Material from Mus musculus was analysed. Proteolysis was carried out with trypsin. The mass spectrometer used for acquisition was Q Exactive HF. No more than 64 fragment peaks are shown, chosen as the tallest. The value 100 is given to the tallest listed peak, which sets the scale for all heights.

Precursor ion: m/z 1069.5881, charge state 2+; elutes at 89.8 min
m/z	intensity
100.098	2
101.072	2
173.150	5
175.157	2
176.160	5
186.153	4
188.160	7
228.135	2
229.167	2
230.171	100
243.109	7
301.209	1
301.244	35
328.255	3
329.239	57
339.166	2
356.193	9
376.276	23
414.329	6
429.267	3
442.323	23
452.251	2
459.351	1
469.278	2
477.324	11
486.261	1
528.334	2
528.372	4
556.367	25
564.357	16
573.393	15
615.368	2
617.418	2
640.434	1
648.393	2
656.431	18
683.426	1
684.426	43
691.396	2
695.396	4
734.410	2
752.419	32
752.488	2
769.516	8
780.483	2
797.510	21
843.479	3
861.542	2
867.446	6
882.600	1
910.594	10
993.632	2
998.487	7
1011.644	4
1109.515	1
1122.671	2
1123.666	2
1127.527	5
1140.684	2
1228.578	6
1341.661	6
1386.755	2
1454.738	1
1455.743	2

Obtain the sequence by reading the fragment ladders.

Precursor m/z = 1069.5881, charge = 2+, neutral mass = 2137.162 Da.

y series | from C-terminus | start H2O + H+ (19.018):
y1 376.276: +357.258 = K(+229.16)
y2 477.324: +101.048 = T
y3 564.357: +87.033 = S
y4 695.396: +131.039 = M
y5 752.419: +57.023 = G
y6 867.446: +115.027 = D
y7 998.487: +131.041 = M
y8 1127.527: +129.040 = E
y9 1228.578: +101.051 = T
y10 1341.661: +113.083 = L/I
y11 1454.738: +113.077 = L/I
Gap from the last y ion to MH+: 683.43 = a gap of unknown composition

Reading the b ions from the N-terminus, with a proton (1.007) as the start:
b1 329.239: +328.232 = V with the terminal +229.16
b2 442.323: +113.084 = L/I
b3 556.367: +114.044 = N
b4 684.426: +128.059 = Q
b5 797.510: +113.084 = L/I
b6 910.594: +113.084 = L/I
b7 1011.644: +101.050 = T
b8 1140.684: +129.040 = E
b10 1386.755: +246.071 = a gap (could be D + M, in either order)

The peptide assignment is [+229.1629]-VINQILTEMDGMSTK[+229.1629], for which the calculated mass is 2137.153 Da. The masses do not tell L from I, so that choice is not read from the ladders.

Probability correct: 99%
Peak identities: 376.276 y1; 477.324 y2; 564.357 y3; 695.396 y4; 752.419 y5; 867.446 y6; 998.487 y7; 1127.527 y8; 1228.578 y9; 1341.661 y10; 1454.738 y11; 329.239 b1; 442.323 b2; 556.367 b3; 684.426 b4; 797.510 b5; 910.594 b6; 1011.644 b7; 1140.684 b8; 1386.755 b10; 734.410 y5-H2O; 1109.515 y8-H2O; 780.483 b5-NH3; 993.632 b7-H2O; 1122.671 b8-H2O; 1123.666 b8-NH3; 301.244 a1; 414.329 a2; 528.372 a3; 656.431 a4; 769.516 a5; 882.600 a6; 228.135 int IN; 243.109 int NQ; 356.193 int INQ; 469.278 int INQI; 101.072 immonium Q; 230.171 cleaved tag; 1455.743 y11 M+1